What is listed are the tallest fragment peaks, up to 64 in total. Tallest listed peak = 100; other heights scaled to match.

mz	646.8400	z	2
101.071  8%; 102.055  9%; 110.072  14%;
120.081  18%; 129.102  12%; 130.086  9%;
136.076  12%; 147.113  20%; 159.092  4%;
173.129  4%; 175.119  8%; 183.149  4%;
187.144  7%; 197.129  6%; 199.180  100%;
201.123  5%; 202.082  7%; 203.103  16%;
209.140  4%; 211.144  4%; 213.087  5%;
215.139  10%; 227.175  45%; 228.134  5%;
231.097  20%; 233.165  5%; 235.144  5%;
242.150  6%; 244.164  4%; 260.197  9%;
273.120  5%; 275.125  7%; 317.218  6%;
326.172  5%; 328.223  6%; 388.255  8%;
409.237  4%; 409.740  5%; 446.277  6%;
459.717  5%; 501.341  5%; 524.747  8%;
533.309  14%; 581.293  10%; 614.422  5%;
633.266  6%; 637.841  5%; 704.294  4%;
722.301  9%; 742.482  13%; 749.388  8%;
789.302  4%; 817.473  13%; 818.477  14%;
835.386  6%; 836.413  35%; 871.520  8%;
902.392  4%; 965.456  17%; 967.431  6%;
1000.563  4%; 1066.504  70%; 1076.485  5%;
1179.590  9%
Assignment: ILTESTDSWIK (prob. 99%)
Calculated monoisotopic mass: 1291.6660 Da
Backbone bonds with an ion: 9 of 10
Protein match: Hybrid cluster protein (GL50803_003042, A8BLL4)
Taxon: Giardia intestinalis
Residues the ladder does not order: T6-D7
Ion assignments:
| m/z | ion |
|---|---|
| 102.055 | imm. E |
| 129.102 | y1-H2O |
| 130.086 | y1-NH3 |
| 147.113 | y1 |
| 159.092 | imm. W |
| 187.144 | LT-CO internal |
| 197.129 | LT-H2O internal |
| 199.180 | a2 |
| 203.103 | TE-CO internal |
| 213.087 | TE-H2O internal |
| 215.139 | LT internal |
| 227.175 | b2 |
| 231.097 | TE internal |
| 260.197 | y2 |
| 328.223 | b3 |
| 446.277 | y3 |
| 524.747 | y9-H2O^2 |
| 533.309 | y4 |
| 581.293 | y10-H2O^2 |
| 637.841 | p-H2O^2 |
| 749.388 | y6 |
| 836.413 | y7 |
| 965.456 | y8 |
| 1066.504 | y9 |
| 1179.590 | y10 |

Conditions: This one is from Giardia lamblia ATCC 50803. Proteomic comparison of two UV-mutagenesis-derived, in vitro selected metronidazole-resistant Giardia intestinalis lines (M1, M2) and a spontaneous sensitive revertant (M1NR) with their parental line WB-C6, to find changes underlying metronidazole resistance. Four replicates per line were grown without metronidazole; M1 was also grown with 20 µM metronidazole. Peptides were generated by digestion with trypsin. MS instrument: Q Exactive Plus | fragmentation: HCD.